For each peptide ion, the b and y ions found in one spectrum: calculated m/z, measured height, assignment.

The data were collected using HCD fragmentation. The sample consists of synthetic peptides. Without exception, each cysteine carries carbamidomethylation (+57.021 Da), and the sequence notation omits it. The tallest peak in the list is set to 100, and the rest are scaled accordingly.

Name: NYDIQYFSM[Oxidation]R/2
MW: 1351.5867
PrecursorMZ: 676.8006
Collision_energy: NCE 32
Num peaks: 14
175.119 12 y1+
278.114 100 b2+
322.154 4 y2+
393.140 80 b3+
409.186 23 y3+
424.192 1 y6++
506.225 8 b4+
556.255 34 y4+
634.283 2 b5+
719.318 56 y5+
847.377 53 y6+
960.461 21 y7+
1075.488 42 y8+
1238.551 2 y9+

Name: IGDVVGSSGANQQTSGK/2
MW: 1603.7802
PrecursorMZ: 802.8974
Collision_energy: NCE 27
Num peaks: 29
147.113 1 y1+
171.113 1 b2+
204.134 5 y2+
286.140 30 b3+
291.166 8 y3+
385.208 31 b4+
392.214 8 y4+
484.277 17 b5+
520.273 6 y5+
541.298 3 b6+
610.797 7 y13++
628.330 3 b7+
648.331 4 y6+
660.331 3 y14++
715.362 2 b8+
746.355 1 y16++
762.374 8 y7+
833.411 5 y8+
843.421 1 b10+
890.433 22 y9+
957.464 1 b11+
977.465 23 y10+
1064.497 20 y11+
1085.522 2 b12+
1121.518 100 y12+
1213.581 1 b13+
1220.587 37 y13+
1319.655 2 y14+
1491.703 1 y16+

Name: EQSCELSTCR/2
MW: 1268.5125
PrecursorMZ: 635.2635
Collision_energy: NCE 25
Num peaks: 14
175.119 7 y1+
258.108 22 b2+
335.150 14 y2+
345.140 4 b3+
436.197 31 y3+
463.197 12 y7++
506.713 19 y8++
523.229 100 y4+
570.742 4 y9++
634.214 2 b5+
636.313 57 y5+
765.356 39 y6+
925.387 25 y7+
1012.419 76 y8+

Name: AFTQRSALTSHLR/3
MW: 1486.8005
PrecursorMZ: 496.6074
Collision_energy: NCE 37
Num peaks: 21
175.119 40 y1+
213.135 6 y3++
219.113 13 b2+
256.651 4 y4++
288.203 10 y2+
307.174 6 y5++
425.262 11 y3+
512.294 32 y4+
520.802 5 y9++
584.831 17 y10++
604.320 3 b5+
613.342 53 y5+
635.355 100 y11++
657.352 4 b12++
691.352 6 b6+
708.889 24 y12++
726.426 12 y6+
762.389 10 b7+
797.463 6 y7+
875.473 4 b8+
884.495 9 y8+

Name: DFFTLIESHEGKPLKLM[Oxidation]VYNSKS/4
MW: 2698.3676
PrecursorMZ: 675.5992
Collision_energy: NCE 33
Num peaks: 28
106.050 19 y1+
234.145 22 y2+
263.103 100 b2+
321.177 8 y3+
410.171 18 b3+
435.220 7 y4+
511.219 14 b4+
543.287 5 y9++
582.978 6 y15+++
598.283 11 y5+
611.989 6 y16+++
648.355 18 y11++
655.003 20 y17+++
692.698 59 y18+++
697.352 7 y6+
730.393 41 y19+++
740.913 14 y13++
764.075 51 y20+++
805.435 10 y14++
813.098 40 y21+++
865.449 5 b22+++
873.964 9 y15++
917.480 17 y16++
928.501 6 b16++
957.471 10 y8+
982.001 21 y17++
1038.543 16 y18++
1095.085 6 y19++

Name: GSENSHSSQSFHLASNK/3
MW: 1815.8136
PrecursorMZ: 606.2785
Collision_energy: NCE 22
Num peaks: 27
145.061 17 b2+
147.113 25 y1+
335.188 52 y6++
348.188 13 y3+
408.722 11 y7++
419.225 41 y4+
452.238 19 y8++
457.684 17 b9++
475.178 14 b5+
516.267 12 y9++
532.309 69 y5+
559.783 22 y10++
574.734 11 b11++
603.299 84 y11++
612.237 26 b6+
643.263 100 b12++
669.368 49 y6+
671.829 82 y12++
699.805 61 b13++
715.345 80 y13++
735.324 27 b14++
772.366 73 y14++
778.840 27 b15++
816.436 11 y7+
835.861 51 b16++
1001.392 14 b10+
1148.460 10 b11+

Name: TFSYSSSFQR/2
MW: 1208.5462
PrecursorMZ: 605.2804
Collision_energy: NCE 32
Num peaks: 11
175.119 9 y1+
249.123 26 b2+
303.178 3 y2+
336.155 6 b3+
450.246 5 y3+
537.278 8 y4+
624.310 15 y5+
711.342 41 y6+
874.405 27 y7+
961.437 100 y8+
1108.506 2 y9+

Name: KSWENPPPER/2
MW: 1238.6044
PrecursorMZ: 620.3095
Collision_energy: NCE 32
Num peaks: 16
175.119 13 y1+
216.134 6 b2+
298.164 2 y5++
401.214 6 y3+
402.214 4 b3+
498.267 19 y4+
531.256 10 b4+
595.320 100 y5+
645.299 8 b5+
709.363 33 y6+
742.352 4 b6+
838.405 19 y7+
839.405 8 b7+
1024.485 19 y8+
1065.500 4 b9+
1111.517 33 y9+

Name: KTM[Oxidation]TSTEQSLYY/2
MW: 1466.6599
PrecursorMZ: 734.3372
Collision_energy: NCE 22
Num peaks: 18
182.081 11 y1+
345.145 81 y2+
377.185 2 b3+
458.229 4 y3+
462.211 3 b8++
478.233 2 b4+
505.727 17 b9++
545.261 3 y4+
562.269 19 b10++
565.265 3 b5+
643.800 25 b11++
666.313 3 b6+
673.319 2 y5+
795.355 6 b7+
923.414 11 b8+
1010.446 21 b9+
1123.530 100 b10+
1286.593 8 b11+

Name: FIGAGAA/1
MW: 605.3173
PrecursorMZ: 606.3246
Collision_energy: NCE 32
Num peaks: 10
161.092 14 y2+
218.114 21 y3+
261.160 37 b2+
289.151 9 y4+
318.181 100 b3+
346.172 21 y5+
389.218 11 b4+
446.240 7 b5+
459.256 6 y6+
517.277 8 b6+

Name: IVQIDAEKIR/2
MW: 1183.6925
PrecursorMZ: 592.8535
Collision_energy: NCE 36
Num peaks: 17
175.119 41 y1+
213.160 31 b2+
288.203 8 y2+
308.692 4 y5++
341.218 32 b3+
366.206 5 y6++
416.298 17 y3+
422.748 4 y7++
454.302 14 b4+
486.777 9 y8++
536.311 10 y9++
545.341 11 y4+
616.378 63 y5+
731.405 98 y6+
844.489 92 y7+
972.547 100 y8+
1071.616 12 y9+

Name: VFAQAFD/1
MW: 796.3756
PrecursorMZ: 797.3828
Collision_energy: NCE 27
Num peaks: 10
247.144 34 b2+
281.113 9 y2+
318.181 36 b3+
352.150 9 y3+
446.240 39 b4+
480.209 27 y4+
517.277 100 b5+
551.246 25 y5+
664.345 56 b6+
698.314 8 y6+

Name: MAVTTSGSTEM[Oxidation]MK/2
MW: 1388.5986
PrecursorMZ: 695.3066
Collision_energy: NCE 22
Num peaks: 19
147.113 7 y1+
203.085 56 b2+
302.153 52 b3+
403.201 33 b4+
425.189 7 y3+
504.249 15 b5+
544.734 11 y10++
554.231 7 y4+
591.281 11 b6+
594.268 41 y11++
629.786 7 y12++
655.279 11 y5+
742.311 15 y6+
799.332 59 y7+
886.365 81 y8+
987.412 70 y9+
1088.460 100 y10+
1187.528 19 y11+
1258.565 7 y12+

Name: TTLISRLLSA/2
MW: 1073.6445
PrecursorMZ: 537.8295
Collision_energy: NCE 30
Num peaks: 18
177.087 46 y2+
203.103 53 b2+
290.171 2 y3+
316.187 18 b3+
336.706 5 b6++
380.240 2 y7++
393.248 3 b7++
429.271 3 b4+
436.782 2 y8++
449.790 1 b8++
559.356 8 y5+
646.388 94 y6+
672.404 10 b6+
759.472 98 y7+
785.488 18 b7+
872.556 100 y8+
898.572 27 b8+
973.604 5 y9+